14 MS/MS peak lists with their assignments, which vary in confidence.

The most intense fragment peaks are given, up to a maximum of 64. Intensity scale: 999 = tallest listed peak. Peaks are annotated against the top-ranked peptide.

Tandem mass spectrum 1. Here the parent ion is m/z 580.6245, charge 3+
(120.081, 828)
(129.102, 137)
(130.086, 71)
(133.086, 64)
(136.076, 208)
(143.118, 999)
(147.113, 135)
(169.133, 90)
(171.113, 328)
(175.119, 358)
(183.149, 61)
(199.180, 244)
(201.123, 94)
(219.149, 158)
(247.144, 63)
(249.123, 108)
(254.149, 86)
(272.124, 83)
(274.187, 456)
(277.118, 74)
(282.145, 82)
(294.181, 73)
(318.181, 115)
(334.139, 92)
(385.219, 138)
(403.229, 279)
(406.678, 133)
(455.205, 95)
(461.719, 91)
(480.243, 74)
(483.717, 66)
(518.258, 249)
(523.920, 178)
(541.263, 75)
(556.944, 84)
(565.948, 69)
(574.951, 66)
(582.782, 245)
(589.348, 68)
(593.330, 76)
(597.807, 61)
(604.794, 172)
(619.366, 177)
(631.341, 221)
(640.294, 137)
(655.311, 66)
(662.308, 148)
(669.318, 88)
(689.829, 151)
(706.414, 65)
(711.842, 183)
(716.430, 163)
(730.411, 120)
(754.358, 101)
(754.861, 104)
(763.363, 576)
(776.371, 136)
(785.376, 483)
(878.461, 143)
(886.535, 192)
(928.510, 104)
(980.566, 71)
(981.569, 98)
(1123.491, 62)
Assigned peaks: 175.119: y1 | 274.187: y2 | 403.229: y3 | 518.258: y4 | 631.341: y5 | 730.411: y6 | 928.510: y8 | 662.308: y11++ | 711.842: y12++ | 785.376: y13++ | 523.920: y13+++ | 556.944: y14+++ | 171.113: b2 | 318.181: b3 | 385.219: y3-H2O | 776.371: y13-H2O++ | 143.118: a2 | 574.951: precursor-NH3+++ | 201.123: int. TV | 219.149: int. VF-CO | 247.144: int. VF | 120.081: Imm-F
First choice: AVFVDLEPTVIDEVR with a potassium ion in place of a proton (+37.956 Da); the site is not settled
Certainty: 0.90
Neutral mass: 1738.852 Da

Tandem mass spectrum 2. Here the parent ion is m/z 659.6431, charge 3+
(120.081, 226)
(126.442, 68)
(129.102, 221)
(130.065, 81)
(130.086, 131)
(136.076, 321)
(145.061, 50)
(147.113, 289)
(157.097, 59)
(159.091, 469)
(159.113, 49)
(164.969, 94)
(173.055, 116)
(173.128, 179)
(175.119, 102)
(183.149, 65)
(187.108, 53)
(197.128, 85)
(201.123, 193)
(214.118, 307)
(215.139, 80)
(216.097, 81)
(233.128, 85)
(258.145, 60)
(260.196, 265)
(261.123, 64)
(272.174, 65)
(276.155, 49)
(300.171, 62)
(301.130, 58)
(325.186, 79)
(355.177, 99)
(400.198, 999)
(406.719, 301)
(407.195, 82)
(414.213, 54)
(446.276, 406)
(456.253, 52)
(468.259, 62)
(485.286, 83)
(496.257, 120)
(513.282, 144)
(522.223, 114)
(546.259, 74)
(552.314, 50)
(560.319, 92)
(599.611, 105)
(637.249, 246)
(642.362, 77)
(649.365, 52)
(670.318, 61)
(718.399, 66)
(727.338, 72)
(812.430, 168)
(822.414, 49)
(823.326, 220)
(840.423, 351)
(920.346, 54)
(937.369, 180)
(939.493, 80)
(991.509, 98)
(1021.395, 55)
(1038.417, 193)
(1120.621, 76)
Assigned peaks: 147.113: y1 | 276.155: y2 | 407.195: y3 | 522.223: y4 | 637.249: y5 | 823.326: y6 | 937.369: y7 | 1038.417: y8 | 261.123: b2 | 939.493: b8 | 129.102: y1-H2O | 130.086: y1-NH3 | 258.145: y2-H2O | 920.346: y7-NH3 | 1021.395: y8-NH3 | 233.128: a2 | 136.076: Imm-Y | 159.091: Imm-W
First choice: YPIEH(+15.99)GIITNWDDMEK
Certainty: 0.65
Neutral mass: 1975.907 Da

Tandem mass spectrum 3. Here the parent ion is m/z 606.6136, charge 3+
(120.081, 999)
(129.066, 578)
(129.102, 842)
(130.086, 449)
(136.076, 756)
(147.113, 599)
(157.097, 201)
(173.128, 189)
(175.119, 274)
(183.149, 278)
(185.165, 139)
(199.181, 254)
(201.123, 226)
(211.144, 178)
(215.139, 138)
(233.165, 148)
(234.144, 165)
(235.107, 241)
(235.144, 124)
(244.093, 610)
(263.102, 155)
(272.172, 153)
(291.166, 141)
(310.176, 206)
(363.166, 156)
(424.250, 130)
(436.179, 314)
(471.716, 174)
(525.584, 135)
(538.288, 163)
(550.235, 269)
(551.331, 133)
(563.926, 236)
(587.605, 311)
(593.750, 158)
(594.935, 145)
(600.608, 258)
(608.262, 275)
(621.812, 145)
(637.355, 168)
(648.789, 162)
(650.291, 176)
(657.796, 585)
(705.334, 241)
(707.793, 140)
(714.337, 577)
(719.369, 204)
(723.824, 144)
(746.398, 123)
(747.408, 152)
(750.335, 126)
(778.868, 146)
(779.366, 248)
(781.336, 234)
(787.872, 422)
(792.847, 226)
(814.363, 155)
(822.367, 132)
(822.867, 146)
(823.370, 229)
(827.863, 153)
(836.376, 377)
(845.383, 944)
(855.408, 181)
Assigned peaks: 147.113: y1 | 234.144: y2 | 291.166: y3 | 719.369: y8 | 608.262: y12++ | 657.796: y13++ | 714.337: y14++ | 787.872: y15++ | 525.584: y15+++ | 845.383: y16++ | 563.926: y16+++ | 587.605: y17+++ | 129.066: b2 | 244.093: b3 | 129.102: y1-H2O | 130.086: y1-NH3 | 648.789: y13-H2O++ | 705.334: y14-H2O++ | 778.868: y15-H2O++ | 779.366: y15-NH3++ | 836.376: y16-H2O++ | 600.608: precursor-H2O+++ | 173.128: int. VT-CO | 201.123: int. VT | 235.107: int. DF-CO | 263.102: int. DF | 120.081: Imm-F
First choice: GADFLVTEVENGGSLGSK plus a potassium ion in place of a proton (+37.956 Da), site not determined
Certainty: 0.90
Protein: Pyruvate kinase PKM (PKM, P14618)
Taxon: Homo sapiens
Neutral mass: 1816.819 Da

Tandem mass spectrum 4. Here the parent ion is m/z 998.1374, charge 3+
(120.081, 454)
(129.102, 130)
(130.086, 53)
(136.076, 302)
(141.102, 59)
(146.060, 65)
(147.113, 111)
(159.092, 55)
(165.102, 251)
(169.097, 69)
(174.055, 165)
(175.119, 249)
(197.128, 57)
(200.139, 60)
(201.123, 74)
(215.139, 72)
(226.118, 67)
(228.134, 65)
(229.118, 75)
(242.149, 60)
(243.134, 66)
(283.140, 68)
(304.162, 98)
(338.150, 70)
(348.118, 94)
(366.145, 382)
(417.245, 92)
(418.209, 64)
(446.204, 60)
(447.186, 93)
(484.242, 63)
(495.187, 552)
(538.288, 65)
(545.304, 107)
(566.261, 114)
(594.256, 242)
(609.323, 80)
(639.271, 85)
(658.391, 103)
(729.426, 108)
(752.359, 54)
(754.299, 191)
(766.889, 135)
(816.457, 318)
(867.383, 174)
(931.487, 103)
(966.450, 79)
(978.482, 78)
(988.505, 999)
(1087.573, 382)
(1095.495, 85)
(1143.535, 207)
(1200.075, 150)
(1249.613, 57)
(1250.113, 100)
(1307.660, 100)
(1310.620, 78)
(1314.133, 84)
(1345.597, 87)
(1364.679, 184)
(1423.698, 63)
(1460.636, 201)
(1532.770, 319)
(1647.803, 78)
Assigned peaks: 175.119: y1 | 304.162: y2 | 417.245: y3 | 545.304: y4 | 658.391: y5 | 729.426: y6 | 816.457: y7 | 931.487: y8 | 988.505: y9 | 1087.573: y10 | 1307.660: y12 | 1364.679: y13 | 1532.770: y15 | 766.889: y15++ | 1647.803: y16 | 1143.535: y22++ | 1200.075: y23++ | 1249.613: y24++ | 1314.133: y25++ | 366.145: b2 | 495.187: b3 | 594.256: b4 | 1345.597: b11 | 1460.636: b12 | 338.150: a2 | 566.261: a4 | 141.102: int. PA-CO | 169.097: int. PA | 201.123: int. IS | 215.139: int. LE-CO | 226.118: int. PAG | 229.118: int. EV | 242.149: int. LQ | 243.134: int. LE | 283.140: int. PAGG | 348.118: int. W(+31.99)E | 446.204: int. PAGGY | 447.186: int. W(+31.99)EV | 120.081: Imm-F | 136.076: Imm-Y | 159.092: Imm-W | 1250.113: y24++ iso1
First choice: FW(+31.99)EVISDEHGIDPAGGYVGDSALQLER
Certainty: 0.90
Precursor mass error: +0.6 ppm
Explained intensity: 77%
Protein: Tubulin beta-6 chain (TUBB6, Q9BUF5)
Taxon: Homo sapiens
Neutral mass: 2991.390 Da

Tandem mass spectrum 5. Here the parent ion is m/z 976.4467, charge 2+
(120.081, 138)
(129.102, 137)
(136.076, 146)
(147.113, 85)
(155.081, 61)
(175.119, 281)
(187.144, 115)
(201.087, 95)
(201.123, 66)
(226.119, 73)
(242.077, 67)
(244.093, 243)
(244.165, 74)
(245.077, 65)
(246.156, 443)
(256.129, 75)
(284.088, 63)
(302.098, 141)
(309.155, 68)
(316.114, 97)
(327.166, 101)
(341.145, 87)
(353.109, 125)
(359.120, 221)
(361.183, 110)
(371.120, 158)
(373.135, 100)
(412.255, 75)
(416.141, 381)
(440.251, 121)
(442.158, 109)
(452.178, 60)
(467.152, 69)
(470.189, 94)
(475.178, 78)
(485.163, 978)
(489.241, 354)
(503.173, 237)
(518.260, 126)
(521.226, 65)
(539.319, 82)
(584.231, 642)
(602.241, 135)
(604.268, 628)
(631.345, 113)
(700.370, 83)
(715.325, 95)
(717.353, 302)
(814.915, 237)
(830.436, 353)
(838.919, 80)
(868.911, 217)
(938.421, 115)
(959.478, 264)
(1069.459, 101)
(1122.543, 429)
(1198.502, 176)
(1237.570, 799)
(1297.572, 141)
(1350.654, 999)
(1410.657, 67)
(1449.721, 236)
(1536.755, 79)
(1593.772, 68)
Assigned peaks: 175.119: y1 | 246.156: y2 | 361.183: y3 | 489.241: y4 | 604.268: y5 | 717.353: y6 | 830.436: y7 | 959.478: y8 | 1122.543: y9 | 1237.570: y10 | 1350.654: y11 | 1449.721: y12 | 1536.755: y13 | 1593.772: y14 | 244.093: b2 | 359.120: b3 | 416.141: b4 | 503.173: b5 | 602.241: b6 | 715.325: b7 | 485.163: b5-H2O | 584.231: b6-H2O | 475.178: a5 | 245.077: int. ED | 284.088: int. EDG-H2O | 302.098: int. EDG | 521.226: int. IDYE | 136.076: Imm-Y
First choice: (+43.01)-AEDGSVIDYELIDQDAR
Certainty: 0.90
Precursor mass error: -0.9 ppm
Explained intensity: 70%
Protein: Annexin A2 (ANXA2, P07355)
Taxon: Homo sapiens
Neutral mass: 1950.879 Da

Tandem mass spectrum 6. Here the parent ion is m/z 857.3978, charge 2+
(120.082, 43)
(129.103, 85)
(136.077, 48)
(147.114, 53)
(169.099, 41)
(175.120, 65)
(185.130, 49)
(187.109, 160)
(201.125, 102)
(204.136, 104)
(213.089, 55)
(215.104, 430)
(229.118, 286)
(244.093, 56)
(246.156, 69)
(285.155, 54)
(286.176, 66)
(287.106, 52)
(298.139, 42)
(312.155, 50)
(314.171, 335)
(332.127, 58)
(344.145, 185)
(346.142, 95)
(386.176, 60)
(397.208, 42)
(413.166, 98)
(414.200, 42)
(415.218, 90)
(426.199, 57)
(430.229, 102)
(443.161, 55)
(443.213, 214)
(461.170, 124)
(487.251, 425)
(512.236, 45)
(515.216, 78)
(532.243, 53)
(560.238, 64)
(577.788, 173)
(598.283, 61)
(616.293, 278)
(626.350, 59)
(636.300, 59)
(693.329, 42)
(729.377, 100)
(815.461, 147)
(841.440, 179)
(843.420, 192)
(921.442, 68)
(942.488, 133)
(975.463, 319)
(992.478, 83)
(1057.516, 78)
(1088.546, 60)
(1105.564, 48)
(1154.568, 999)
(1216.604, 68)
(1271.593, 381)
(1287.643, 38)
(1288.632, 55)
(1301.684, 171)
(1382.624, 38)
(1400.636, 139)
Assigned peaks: no ion series assigned
First choice: unidentified
Neutral mass: 1712.781 Da

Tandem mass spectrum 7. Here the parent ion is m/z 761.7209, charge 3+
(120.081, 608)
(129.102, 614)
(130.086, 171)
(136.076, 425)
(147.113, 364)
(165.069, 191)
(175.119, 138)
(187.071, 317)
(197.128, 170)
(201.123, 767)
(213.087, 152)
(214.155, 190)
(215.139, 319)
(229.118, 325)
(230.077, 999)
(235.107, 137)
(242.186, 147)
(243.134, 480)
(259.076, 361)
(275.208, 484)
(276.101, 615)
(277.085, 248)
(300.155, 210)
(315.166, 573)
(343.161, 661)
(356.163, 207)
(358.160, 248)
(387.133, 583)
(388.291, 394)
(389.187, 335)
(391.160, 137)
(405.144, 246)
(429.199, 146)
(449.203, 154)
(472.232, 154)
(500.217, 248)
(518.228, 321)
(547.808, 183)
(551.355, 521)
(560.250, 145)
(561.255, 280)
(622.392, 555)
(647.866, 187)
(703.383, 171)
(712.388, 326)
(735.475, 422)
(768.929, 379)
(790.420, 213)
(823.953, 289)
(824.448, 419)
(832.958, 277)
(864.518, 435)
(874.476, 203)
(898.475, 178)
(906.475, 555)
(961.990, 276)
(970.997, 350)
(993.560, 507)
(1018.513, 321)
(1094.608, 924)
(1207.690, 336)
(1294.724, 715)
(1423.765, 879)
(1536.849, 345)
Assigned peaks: 147.113: y1 | 275.208: y2 | 388.291: y3 | 551.355: y4 | 622.392: y5 | 735.475: y6 | 864.518: y7 | 993.560: y8 | 1094.608: y9 | 547.808: y9++ | 1207.690: y10 | 1294.724: y11 | 647.866: y11++ | 1423.765: y12 | 712.388: y12++ | 1536.849: y13 | 768.929: y13++ | 832.958: y14++ | 906.475: y15++ | 970.997: y16++ | 230.077: b2 | 343.161: b3 | 129.102: y1-H2O | 130.086: y1-NH3 | 703.383: y12-H2O++ | 823.953: y14-H2O++ | 824.448: y14-NH3++ | 874.476: y15-CH4SO++ | 961.990: y16-H2O++ | 315.166: a3 | 197.128: int. LT-H2O | 201.123: int. SL | 215.139: int. LT | 229.118: int. DL | 235.107: int. AY | 242.186: int. LK | 243.134: int. LE | 259.076: int. EM(+15.99)-H2O | 276.101: int. M(+15.99)Q | 277.085: int. EM(+15.99) | 358.160: int. DLE | 387.133: int. EM(+15.99)Q-H2O | 389.187: int. M(+15.99)QI | 405.144: int. EM(+15.99)Q | 518.228: int. LEM(+15.99)Q | 136.076: Imm-Y
First choice: (+43.01)-ADLEM(+15.99)QIESLTEELAYLKK
Certainty: 0.70
Neutral mass: 2282.141 Da

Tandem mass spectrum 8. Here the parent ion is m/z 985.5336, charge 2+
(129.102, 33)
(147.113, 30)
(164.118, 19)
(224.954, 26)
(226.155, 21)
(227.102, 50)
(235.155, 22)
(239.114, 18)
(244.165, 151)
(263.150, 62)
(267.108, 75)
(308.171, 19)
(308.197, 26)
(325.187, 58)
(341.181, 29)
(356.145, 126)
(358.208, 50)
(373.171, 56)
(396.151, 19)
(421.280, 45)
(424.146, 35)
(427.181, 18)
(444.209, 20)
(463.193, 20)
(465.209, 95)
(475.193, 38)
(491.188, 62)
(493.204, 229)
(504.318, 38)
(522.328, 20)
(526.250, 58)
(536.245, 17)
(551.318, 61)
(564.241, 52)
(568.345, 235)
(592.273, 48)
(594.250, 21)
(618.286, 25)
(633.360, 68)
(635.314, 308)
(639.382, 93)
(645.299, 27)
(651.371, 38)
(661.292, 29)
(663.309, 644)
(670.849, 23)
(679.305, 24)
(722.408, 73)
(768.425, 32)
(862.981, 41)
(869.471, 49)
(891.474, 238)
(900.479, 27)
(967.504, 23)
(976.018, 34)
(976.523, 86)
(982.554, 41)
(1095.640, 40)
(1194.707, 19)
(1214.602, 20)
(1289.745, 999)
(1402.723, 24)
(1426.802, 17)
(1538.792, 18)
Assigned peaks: 147.113: y1 | 244.165: y2 | 358.208: y3 | 568.345: y5 | 639.382: y6 | 768.425: y7 | 869.471: y8 | 982.554: y9 | 1095.640: y10 | 1194.707: y11 | 900.479: y16++ | 526.250: b5 | 663.309: b6 | 1402.723: b13 | 129.102: y1-H2O | 226.155: y2-H2O | 341.181: y3-NH3 | 551.318: y5-NH3 | 1289.745: y12-H2O | 1426.802: y13-H2O | 891.474: y16-H2O++ | 645.299: b6-H2O | 635.314: a6 | 976.523: precursor-H2O++ | 227.102: int. PE | 239.114: int. EH-CO | 267.108: int. EH | 325.187: int. PLN | 356.145: int. PEE | 396.151: int. EEH | 427.181: int. APEE | 493.204: int. PEEH
First choice: VAPEEHP(+15.99)VLLTEAPLNPK
Certainty: 0.50
Also possible: VAPEEH(+15.99)PVLLTEAPLNPK, probability 0.20
Localization is not certain.
Neutral mass: 1969.053 Da

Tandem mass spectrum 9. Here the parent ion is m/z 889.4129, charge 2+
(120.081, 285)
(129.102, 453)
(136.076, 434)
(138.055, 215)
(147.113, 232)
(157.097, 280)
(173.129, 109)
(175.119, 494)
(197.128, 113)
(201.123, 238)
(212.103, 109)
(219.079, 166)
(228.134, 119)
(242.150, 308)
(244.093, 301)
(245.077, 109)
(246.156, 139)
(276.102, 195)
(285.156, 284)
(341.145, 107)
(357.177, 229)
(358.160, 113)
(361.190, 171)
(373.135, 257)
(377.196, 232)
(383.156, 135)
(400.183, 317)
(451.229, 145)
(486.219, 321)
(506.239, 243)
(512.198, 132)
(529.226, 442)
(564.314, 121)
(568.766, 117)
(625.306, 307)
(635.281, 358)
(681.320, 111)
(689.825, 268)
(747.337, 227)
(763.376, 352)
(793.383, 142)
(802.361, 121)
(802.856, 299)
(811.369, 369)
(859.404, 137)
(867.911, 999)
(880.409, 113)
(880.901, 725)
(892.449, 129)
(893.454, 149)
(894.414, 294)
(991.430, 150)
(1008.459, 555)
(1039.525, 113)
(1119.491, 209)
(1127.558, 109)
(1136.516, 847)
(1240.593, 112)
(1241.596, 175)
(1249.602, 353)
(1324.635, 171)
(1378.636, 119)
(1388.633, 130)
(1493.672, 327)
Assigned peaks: 175.119: y1 | 246.156: y2 | 377.196: y3 | 506.239: y4 | 635.281: y5 | 763.376: y6 | 894.414: y7 | 1008.459: y8 | 1136.516: y9 | 568.766: y9++ | 1249.602: y10 | 625.306: y10++ | 1378.636: y11 | 689.825: y11++ | 1493.672: y12 | 747.337: y12++ | 811.369: y13++ | 157.097: b1 | 285.156: b2 | 400.183: b3 | 529.226: b4 | 802.361: b13++ | 991.430: y8-NH3 | 1119.491: y9-NH3 | 802.856: y13-NH3++ | 383.156: b3-NH3 | 512.198: b4-NH3 | 129.102: a1 | 880.409: precursor-H2O++ | 880.901: precursor-NH3++ | 242.150: int. IQ | 244.093: int. QD | 245.077: int. DE | 358.160: int. DEI | 373.135: int. QDE | 486.219: int. QDEI
First choice: (+43.01)-LQDEIQNMKEEMAR
Certainty: 0.90
Precursor mass error: -1.2 ppm
Explained intensity: 66%
Protein: Vimentin (VIM, P08670)
Taxon: Homo sapiens
Neutral mass: 1776.811 Da

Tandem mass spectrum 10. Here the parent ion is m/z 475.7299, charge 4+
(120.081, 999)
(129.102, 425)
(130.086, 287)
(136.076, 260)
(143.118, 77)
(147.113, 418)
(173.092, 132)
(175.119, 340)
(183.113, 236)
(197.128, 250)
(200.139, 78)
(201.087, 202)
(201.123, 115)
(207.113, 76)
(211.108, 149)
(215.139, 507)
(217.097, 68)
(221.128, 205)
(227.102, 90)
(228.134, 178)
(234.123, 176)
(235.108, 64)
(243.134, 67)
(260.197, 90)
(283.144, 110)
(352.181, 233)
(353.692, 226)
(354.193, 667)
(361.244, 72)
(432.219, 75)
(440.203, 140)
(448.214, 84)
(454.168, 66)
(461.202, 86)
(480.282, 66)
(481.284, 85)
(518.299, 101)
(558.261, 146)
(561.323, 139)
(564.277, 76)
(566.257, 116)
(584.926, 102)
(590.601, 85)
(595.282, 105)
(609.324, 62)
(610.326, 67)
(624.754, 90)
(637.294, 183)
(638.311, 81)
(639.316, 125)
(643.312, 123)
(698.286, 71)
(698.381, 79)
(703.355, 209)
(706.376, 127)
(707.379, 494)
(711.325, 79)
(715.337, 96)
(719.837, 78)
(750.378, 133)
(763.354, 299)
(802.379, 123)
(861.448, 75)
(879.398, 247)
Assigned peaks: 147.113: y1 | 260.197: y2 | 361.244: y3 | 561.323: y5 | 698.381: y6 | 861.448: y7 | 564.277: y9++ | 643.312: y11++ | 719.837: y12++ | 763.354: y13++ | 558.261: y14+++ | 228.134: b2 | 129.102: y1-H2O | 130.086: y1-NH3 | 711.325: y12-NH3++ | 211.108: b2-NH3 | 200.139: a2 | 120.081: Imm-F | 136.076: Imm-Y
First choice: LNFSH(+15.99)GTHEYHAETIK
Certainty: 0.90
Precursor mass error: -0.3 ppm
Explained intensity: 36%
Protein: Pyruvate kinase PKM (PKM, P14618)
Taxon: Homo sapiens
Neutral mass: 1898.890 Da

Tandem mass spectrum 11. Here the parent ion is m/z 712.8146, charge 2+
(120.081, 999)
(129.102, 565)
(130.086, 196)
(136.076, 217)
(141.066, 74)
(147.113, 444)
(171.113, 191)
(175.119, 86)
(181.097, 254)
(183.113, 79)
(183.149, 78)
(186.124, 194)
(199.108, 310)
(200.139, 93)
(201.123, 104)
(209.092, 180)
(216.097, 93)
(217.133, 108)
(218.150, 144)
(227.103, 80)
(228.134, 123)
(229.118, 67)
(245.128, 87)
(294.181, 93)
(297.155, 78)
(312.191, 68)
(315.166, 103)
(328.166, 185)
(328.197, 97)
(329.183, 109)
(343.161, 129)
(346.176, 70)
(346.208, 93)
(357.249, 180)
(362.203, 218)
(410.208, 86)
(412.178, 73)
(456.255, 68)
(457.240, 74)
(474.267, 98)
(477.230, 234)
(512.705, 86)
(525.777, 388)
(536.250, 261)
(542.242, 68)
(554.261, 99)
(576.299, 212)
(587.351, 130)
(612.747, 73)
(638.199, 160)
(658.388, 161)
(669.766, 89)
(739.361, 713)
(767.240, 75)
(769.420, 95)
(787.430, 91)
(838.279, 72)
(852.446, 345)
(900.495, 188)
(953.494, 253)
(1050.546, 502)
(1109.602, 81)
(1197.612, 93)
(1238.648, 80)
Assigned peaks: 147.113: y1 | 218.150: y2 | 346.208: y3 | 474.267: y4 | 587.351: y5 | 658.388: y6 | 787.430: y7 | 228.134: b2 | 638.199: b5 | 767.240: b6 | 838.279: b7 | 129.102: y1-H2O | 130.086: y1-NH3 | 201.123: y2-NH3 | 328.197: y3-H2O | 329.183: y3-NH3 | 456.255: y4-H2O | 457.240: y4-NH3 | 769.420: y7-H2O | 200.139: a2
First choice: LNDLEEALQQAK plus an iron(III) ion in place of three protons (+52.911 Da), site not determined
Certainty: 0.90
Protein: Keratin, type II cytoskeletal 2 epidermal (KRT2, P35908)
Taxon: Homo sapiens
Neutral mass: 1423.615 Da

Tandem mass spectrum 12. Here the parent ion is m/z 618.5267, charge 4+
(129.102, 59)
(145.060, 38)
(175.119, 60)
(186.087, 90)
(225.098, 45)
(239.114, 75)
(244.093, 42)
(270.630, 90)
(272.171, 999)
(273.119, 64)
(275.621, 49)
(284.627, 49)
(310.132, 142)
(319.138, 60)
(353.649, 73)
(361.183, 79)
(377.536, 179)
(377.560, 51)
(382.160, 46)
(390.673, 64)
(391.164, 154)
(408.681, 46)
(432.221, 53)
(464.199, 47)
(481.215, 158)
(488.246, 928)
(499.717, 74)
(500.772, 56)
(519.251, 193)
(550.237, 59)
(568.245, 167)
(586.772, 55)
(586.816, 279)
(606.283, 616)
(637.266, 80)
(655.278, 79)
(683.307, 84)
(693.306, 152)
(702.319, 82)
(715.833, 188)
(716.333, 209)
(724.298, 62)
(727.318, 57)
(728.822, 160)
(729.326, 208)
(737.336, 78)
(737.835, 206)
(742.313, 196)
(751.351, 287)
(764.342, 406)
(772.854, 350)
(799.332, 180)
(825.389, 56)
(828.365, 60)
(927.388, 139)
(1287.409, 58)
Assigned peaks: 175.119: y1 | 361.183: y3 | 432.221: y4 | 519.251: y5 | 606.283: y6 | 737.336: y14++ | 772.854: y15++ | 239.114: b2 | 481.215: b4 | 568.245: b5 | 284.627: b5++ | 655.278: b6 | 742.313: b7 | 799.332: b8 | 927.388: b9 | 464.199: b9++ | 499.717: b10++ | 693.306: y13-NH3++ | 728.822: y14-NH3++ | 764.342: y15-NH3++ | 828.365: y16-NH3++ | 550.237: b5-H2O | 275.621: b5-H2O++ | 637.266: b6-H2O | 319.138: b6-H2O++ | 724.298: b7-H2O | 391.164: b8-H2O++ | 145.060: int. SG | 186.087: int. GQ | 225.098: int. SH | 273.119: int. SGQ | 729.326: y14-NH3++ iso1
First choice: HTQNSSSGQAASSHEQAR(+0.98)SSAGER
Certainty: 0.50
Also possible: HTQNSSSGQAASSHEQ(+0.98)ARSSAGER, probability 0.45
Localization is not certain.
Protein: Filaggrin (FLG, P20930)
Taxon: Homo sapiens
Neutral mass: 2470.078 Da

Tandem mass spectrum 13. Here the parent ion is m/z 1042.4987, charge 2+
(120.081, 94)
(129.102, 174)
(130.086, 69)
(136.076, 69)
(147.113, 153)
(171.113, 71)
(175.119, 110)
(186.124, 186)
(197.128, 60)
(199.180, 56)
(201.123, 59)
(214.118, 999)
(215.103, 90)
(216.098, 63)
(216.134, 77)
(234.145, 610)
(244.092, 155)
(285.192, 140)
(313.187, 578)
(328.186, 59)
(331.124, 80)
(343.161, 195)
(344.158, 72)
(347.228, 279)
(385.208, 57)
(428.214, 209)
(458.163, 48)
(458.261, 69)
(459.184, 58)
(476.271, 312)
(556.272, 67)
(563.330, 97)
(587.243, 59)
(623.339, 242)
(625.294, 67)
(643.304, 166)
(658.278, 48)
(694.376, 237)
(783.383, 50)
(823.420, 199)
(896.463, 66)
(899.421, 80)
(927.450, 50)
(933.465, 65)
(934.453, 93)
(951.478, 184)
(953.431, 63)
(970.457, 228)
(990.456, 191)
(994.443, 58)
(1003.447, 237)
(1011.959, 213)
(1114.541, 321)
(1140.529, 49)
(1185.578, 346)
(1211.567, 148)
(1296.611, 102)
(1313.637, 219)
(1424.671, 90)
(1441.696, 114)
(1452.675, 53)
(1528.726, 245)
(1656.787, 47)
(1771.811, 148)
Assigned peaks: 147.113: y1 | 234.145: y2 | 347.228: y3 | 476.271: y4 | 623.339: y5 | 694.376: y6 | 823.420: y7 | 951.478: y8 | 1114.541: y9 | 1185.578: y10 | 1313.637: y11 | 1441.696: y12 | 1528.726: y13 | 1656.787: y14 | 1771.811: y15 | 214.118: b2 | 313.187: b3 | 428.214: b4 | 556.272: b5 | 643.304: b6 | 899.421: b8 | 970.457: b9 | 129.102: y1-H2O | 130.086: y1-NH3 | 216.134: y2-H2O | 458.261: y4-H2O | 933.465: y8-H2O | 934.453: y8-NH3 | 1296.611: y11-NH3 | 1424.671: y12-NH3 | 625.294: b6-H2O | 953.431: b9-NH3 | 186.124: a2 | 285.192: a3 | 201.123: int. IS | 215.103: int. VD | 216.098: int. QS | 244.092: int. DQ | 328.186: int. IVD | 331.124: int. DQS | 343.161: int. VDQ | 344.158: int. QSQ | 459.184: int. DQSQ | 120.081: Imm-F | 136.076: Imm-Y
First choice: (+43.01)-GIVDQSQQAYQEAFEISK
Certainty: 0.85
Precursor mass error: -1.4 ppm
Explained intensity: 83%
Protein: 14-3-3 protein zeta/delta (YWHAZ, P63104)
Taxon: Homo sapiens
Neutral mass: 2082.983 Da

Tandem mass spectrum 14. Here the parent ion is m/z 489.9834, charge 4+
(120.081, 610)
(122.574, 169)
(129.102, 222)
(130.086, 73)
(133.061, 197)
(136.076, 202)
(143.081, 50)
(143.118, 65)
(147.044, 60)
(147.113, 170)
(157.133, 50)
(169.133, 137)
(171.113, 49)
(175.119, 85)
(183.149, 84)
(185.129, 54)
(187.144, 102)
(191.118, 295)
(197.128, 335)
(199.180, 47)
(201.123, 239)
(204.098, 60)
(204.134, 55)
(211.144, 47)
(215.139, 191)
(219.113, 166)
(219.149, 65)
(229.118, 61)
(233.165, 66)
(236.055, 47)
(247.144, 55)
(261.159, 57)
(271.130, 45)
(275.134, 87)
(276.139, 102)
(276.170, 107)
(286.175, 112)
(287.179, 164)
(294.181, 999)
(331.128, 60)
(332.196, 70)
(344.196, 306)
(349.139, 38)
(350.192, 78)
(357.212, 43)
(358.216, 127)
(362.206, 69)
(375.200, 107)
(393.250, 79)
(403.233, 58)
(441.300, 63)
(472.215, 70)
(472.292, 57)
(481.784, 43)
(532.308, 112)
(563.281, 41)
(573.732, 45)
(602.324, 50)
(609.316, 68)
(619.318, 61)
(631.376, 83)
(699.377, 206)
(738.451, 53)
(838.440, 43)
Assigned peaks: 147.113: y1 | 204.134: y2 | 375.200: y4 | 602.324: y6 | 699.377: y7 | 350.192: y7++ | 219.113: b2 | 332.196: b3 | 403.233: b4 | 129.102: y1-H2O | 130.086: y1-NH3 | 472.215: y5-NH3 | 191.118: a2 | 120.081: Imm-F | 136.076: Imm-Y
First choice: AFLASPEYVNLPINGNGK plus an iron(III) ion in place of three protons (+52.911 Da), site not determined
Certainty: 0.40
Neutral mass: 1955.904 Da

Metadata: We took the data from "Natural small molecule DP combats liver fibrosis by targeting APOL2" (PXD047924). Organism: Homo sapiens. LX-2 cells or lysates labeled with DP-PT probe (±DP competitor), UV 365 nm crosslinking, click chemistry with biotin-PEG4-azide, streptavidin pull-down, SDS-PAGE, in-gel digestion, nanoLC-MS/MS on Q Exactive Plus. Sample details: strain: LX-2; material: hepatic stellate cell lysate (in vitro labeling); comparison: 10 µM DP-PT probe versus 10 µM DP-PT probe plus 50 µM DP. The digest was prepared with trypsin. Peptide fragmentation: HCD.